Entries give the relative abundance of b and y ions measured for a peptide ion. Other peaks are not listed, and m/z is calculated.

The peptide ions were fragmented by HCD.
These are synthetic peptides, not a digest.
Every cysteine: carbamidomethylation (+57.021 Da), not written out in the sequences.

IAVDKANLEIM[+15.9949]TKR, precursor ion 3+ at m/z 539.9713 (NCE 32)
175.119	27	y1
185.128	52	b2
276.152	3	y4^2
284.197	3	b3
303.214	4	y2
332.694	16	y5^2
397.215	3	y6^2
399.224	3	b4
404.262	10	y3
453.758	3	y7^2
477.766	4	b9^2
510.779	3	y8^2
534.308	10	b10^2
546.298	13	y9^2
551.297	19	y4
610.345	32	y10^2
664.381	23	y5
667.858	51	y11^2
712.399	16	b7
717.393	94	y12^2
752.911	100	y13^2
793.424	15	y6
825.483	4	b8
906.508	9	y7
954.525	9	b9
1020.551	13	y8
1091.588	15	y9

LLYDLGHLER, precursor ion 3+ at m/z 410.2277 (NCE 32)
175.119	6	y1
227.175	15	b2
277.656	24	y4^2
304.162	11	y2
306.167	26	y5^2
362.709	19	y6^2
417.246	27	y3
420.222	35	y7^2
501.754	100	y8^2
554.305	14	y4
558.296	48	y9^2
611.326	39	y5
724.410	11	y6
839.437	5	y7
1002.500	29	y8

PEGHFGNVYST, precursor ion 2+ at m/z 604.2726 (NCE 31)
120.066	23	y1
207.098	49	y2
227.103	7	b2
370.161	56	y3
419.696	66	b8^2
421.183	14	b4
501.227	9	b9^2
544.743	6	b10^2
568.251	16	b5
625.273	8	b6
739.316	49	b7
838.384	100	b8
981.442	6	y9
1001.448	31	b9
1088.480	4	b10

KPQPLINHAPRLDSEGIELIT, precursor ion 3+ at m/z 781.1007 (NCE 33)
120.066	7	y1
226.155	5	b2
233.150	19	y2
354.214	14	b3
451.266	2	b4
464.772	10	b8^2
500.290	10	b9^2
564.350	2	b5
623.338	7	y11^2
677.434	3	b6
740.923	10	b13^2
784.439	1	b14^2
791.477	5	b7
848.960	7	b15^2
877.471	70	b16^2
928.536	1	b8
934.013	34	b17^2
998.534	100	b18^2
1055.076	34	b19^2

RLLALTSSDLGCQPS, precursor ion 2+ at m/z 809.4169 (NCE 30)
106.050	4	y1
203.103	100	y2
270.192	2	b2
331.161	4	y3
383.277	5	b3
454.314	7	b4
479.272	7	b9^2
535.814	6	b10^2
564.325	6	b11^2
567.398	19	b5
644.340	3	b12^2
668.445	13	b6
708.369	2	b13^2
755.477	6	b7
842.509	5	b8
957.536	40	b9
1070.620	29	b10
1127.642	26	b11
1287.673	24	b12
1415.731	59	b13

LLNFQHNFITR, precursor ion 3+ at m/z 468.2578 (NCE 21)
227.175	13	b2
341.218	2	b3
389.251	1	y3
394.214	2	y6^2
458.243	2	y7^2
531.778	9	y8^2
536.319	1	y4
588.799	100	y9^2
645.341	26	y10^2
650.362	2	y5
787.421	2	y6

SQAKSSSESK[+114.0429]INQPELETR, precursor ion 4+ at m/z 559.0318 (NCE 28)
175.119	3	y1
216.098	28	b2
259.650	2	y4^2
276.167	18	y2
287.135	6	b3
338.667	2	b7^2
372.698	51	y6^2
403.188	5	b8^2
405.209	19	y3
415.230	2	b4
446.704	2	b9^2
454.560	6	b12^3
497.246	7	b13^3
518.293	47	y4
567.773	4	b10^2
589.294	6	b6
610.306	5	b16^3
624.315	9	b11^2
647.336	21	y5
671.360	6	y10^2
673.343	7	y17^3
676.326	6	b7
681.336	11	b12^2
714.876	9	y11^2
744.389	100	y6
805.369	9	b8
858.413	4	b15^2
872.447	5	y7
892.401	5	b9
986.490	4	y8
1099.574	2	y9

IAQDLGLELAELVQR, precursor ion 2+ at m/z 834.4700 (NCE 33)
175.119	20	y1
185.128	18	b2
303.178	26	y2
313.187	15	b3
402.246	25	y3
428.214	44	b4
515.330	29	y4
541.298	7	b5
598.320	12	b6
644.373	28	y5
711.404	4	b7
715.410	53	y6
742.409	2	y13^2
828.494	48	y7
840.446	6	b8
953.530	2	b9
957.536	59	y8
1070.620	24	y9
1127.642	100	y10
1240.726	21	y11
1355.753	24	y12
1483.812	3	y13
1554.849	2	y14

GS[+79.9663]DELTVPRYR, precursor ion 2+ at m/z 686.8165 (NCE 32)
175.119	18	y1
338.182	2	y2
345.706	7	y5^2
396.230	11	y6^2
452.772	29	y7^2
517.293	100	y8^2
574.807	12	y9^2
591.336	34	y4
690.405	9	y5
791.452	14	y6
904.536	4	y7

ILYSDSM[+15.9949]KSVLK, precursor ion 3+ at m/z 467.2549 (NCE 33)
147.113	100	y1
227.175	43	b2
260.197	47	y2
359.265	7	y3
361.217	3	y6^2
404.733	22	y7^2
446.297	34	y4
462.247	22	y8^2
505.763	68	y9^2
574.392	26	y5
587.295	72	y10^2
643.837	14	y11^2
721.428	7	y6
808.460	22	y7
923.487	25	y8
1010.519	51	y9
1140.561	2	b10
1173.582	5	y10

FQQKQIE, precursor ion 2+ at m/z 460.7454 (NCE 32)
148.060	90	y1
261.145	28	y2
266.648	2	b4^2
276.134	76	b2
330.677	10	b5^2
387.211	4	y6^2
389.203	13	y3
404.193	25	b3
517.298	33	y4
532.288	24	b4
645.357	36	y5
660.346	100	b5
773.430	15	b6

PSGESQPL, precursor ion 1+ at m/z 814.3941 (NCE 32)
185.092	19	b2
229.155	57	y2
242.114	10	b3
357.213	15	y3
371.156	100	b4
458.188	59	b5
586.247	91	b6

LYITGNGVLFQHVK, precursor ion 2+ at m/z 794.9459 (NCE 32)
147.113	11	y1
277.155	100	b2
383.240	25	y3
390.239	10	b3
491.286	13	b4
511.299	9	y4
600.330	18	y11^2
656.872	10	y12^2
658.367	29	y5
771.451	41	y6
870.520	14	y7
927.541	20	y8
1098.605	49	y10
1199.653	86	y11
1312.737	27	y12